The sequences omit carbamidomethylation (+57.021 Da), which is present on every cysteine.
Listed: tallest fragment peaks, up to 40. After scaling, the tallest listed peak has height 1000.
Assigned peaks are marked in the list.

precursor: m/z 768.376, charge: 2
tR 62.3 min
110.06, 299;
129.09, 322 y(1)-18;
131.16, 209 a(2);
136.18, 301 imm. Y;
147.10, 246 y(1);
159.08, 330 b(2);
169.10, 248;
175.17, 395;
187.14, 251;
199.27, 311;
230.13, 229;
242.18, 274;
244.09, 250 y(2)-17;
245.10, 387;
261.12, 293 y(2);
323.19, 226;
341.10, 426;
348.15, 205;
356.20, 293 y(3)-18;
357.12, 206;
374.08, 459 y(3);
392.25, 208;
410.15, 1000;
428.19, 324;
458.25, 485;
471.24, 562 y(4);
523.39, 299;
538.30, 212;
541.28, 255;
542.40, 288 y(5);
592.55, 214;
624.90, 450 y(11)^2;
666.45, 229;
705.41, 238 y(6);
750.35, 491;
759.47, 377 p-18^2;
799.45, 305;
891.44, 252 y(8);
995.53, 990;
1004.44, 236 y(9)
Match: SAEPM[Oxidation]LADYAPLNK (prob. 99%)
PTMs: oxidation on M5; Elemental formula: C67H106N16O23S; Intensity explained: 38%; Order taken from the database: S1-A2, P4-M5, A7-D8

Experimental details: The sample is from Salmonella phage SPN3US. Experimental condition: material: cells; medium: M9CA medium with glucose. Peptides were generated by digestion with trypsin. Which instrument? Orbitrap Fusion Lumos. Fragment tolerance: 0.5 m/z.